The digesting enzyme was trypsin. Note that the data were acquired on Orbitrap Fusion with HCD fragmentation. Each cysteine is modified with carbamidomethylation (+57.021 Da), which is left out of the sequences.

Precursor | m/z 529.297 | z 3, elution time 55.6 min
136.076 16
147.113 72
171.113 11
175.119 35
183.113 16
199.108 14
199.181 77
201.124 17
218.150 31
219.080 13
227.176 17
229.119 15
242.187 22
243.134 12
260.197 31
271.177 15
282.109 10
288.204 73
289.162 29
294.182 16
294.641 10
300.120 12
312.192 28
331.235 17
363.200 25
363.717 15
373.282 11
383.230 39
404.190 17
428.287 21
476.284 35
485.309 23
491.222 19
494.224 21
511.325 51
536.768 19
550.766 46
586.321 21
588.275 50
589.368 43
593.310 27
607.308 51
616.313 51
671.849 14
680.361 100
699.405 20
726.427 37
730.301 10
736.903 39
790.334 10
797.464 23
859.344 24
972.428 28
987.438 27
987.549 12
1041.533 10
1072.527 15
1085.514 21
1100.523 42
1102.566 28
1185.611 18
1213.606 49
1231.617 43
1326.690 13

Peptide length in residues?
The peptide has 13 residues.

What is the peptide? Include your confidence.
ILKEDEERAELLK
Reliability: 99%

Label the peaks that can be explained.
147.11  y1
260.20  y2
373.28  y3
987.55  y8
1102.57  y9
1231.62  y10
616.31  y10^2
680.36  y11^2
736.90  y12^2
227.18  b2
1213.61  b10
607.31  b10^2
1326.69  b11
242.19  y2-18
671.85  y11-17^2
199.18  a2
1185.61  a10
Looks chimeric with: LDNSDDEAHLITSR (3+, m/z 529.25): y1 175.12, b2 229.12, y3 363.20, y4 476.28, y5 589.37, y6 726.43, y7 797.46, y9 1041.53